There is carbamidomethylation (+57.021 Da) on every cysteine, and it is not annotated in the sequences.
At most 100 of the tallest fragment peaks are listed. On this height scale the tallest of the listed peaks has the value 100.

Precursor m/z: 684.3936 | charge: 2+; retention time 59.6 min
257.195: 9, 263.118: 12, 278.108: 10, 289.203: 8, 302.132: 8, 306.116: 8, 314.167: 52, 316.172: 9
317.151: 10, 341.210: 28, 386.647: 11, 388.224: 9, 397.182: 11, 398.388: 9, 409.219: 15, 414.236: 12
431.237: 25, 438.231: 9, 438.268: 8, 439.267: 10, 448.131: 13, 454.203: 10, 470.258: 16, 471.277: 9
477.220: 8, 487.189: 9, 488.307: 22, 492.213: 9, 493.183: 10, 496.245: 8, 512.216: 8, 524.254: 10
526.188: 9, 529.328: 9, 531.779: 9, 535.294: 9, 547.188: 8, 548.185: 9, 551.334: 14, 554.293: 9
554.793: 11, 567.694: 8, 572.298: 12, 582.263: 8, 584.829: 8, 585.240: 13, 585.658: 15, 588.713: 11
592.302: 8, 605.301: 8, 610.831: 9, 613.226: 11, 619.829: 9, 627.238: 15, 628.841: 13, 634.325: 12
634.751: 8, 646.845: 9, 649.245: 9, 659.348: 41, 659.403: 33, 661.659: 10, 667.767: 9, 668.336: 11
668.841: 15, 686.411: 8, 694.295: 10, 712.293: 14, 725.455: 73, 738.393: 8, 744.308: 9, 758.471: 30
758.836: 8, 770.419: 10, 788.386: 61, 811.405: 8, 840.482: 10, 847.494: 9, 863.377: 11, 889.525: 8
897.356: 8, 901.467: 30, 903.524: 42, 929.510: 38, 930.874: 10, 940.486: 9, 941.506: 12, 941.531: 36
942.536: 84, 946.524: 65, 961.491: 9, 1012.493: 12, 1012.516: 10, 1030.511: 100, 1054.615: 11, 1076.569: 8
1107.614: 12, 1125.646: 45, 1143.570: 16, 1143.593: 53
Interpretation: LEAITDPVQLLR
Posterior probability: 90%
Other contenders: none
Formula: C61H106N16O19
Monoisotopic mass: 1366.7820 Da
Cleavages seen: 5 of 11
Precursor neutral mass: 1366.773 Da
Fragment annotation:
ion	m/z
b3	314.167
y6	725.455
y7	840.482
y8	941.531
y9	1054.615
y10	1125.646

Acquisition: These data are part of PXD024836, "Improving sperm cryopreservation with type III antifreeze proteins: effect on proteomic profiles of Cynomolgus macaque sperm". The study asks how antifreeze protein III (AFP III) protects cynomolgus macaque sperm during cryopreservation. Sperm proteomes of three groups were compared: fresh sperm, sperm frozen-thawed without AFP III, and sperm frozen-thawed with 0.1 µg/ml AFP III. Experimental condition: organism: Macaca fascicularis; material: sperm. For digestion, trypsin was used. For these measurements the instrument was timsTOF Pro.